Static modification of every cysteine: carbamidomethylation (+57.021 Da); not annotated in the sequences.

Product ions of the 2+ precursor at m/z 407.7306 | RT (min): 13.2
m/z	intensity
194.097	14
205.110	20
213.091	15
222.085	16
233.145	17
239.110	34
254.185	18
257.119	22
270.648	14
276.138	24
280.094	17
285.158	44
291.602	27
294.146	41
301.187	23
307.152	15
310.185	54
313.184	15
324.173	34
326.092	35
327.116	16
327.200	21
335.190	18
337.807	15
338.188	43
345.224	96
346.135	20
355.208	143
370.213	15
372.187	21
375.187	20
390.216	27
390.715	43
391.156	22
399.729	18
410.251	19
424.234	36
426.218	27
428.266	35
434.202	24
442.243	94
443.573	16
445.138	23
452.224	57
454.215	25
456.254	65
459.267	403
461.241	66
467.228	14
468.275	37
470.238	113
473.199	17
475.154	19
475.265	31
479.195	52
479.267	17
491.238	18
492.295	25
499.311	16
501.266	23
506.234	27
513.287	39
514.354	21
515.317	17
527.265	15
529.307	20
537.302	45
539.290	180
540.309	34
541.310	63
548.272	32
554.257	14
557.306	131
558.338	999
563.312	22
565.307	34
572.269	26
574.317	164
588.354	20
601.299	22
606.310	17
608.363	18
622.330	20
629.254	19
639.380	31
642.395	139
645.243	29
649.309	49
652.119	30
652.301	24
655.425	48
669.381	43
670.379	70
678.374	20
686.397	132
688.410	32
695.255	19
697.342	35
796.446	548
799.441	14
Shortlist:
#1 QQVNIGR	fairly confident, 95%
Mods: none | Formula: C33H59N13O11 | Monoisotopic mass: 813.4457 Da | Mass error: +1.2 ppm | Bonds covered: 4 of 6 | Order taken from the database: I5-R7
Ions assigned:
mz,ion
345.224,y3
459.267,y4
558.338,y5
686.397,y6
470.238,b4
442.243,y4-17
541.310,y5-17
335.190,y6-17^2+
452.224,b4-18
565.307,b5-18
622.330,b6-18
285.158,int. NIG

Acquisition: The material is from Flavobacterium johnsoniae. Proteins were proteolysed with trypsin. The mass spectrometer used for acquisition was timsTOF Pro.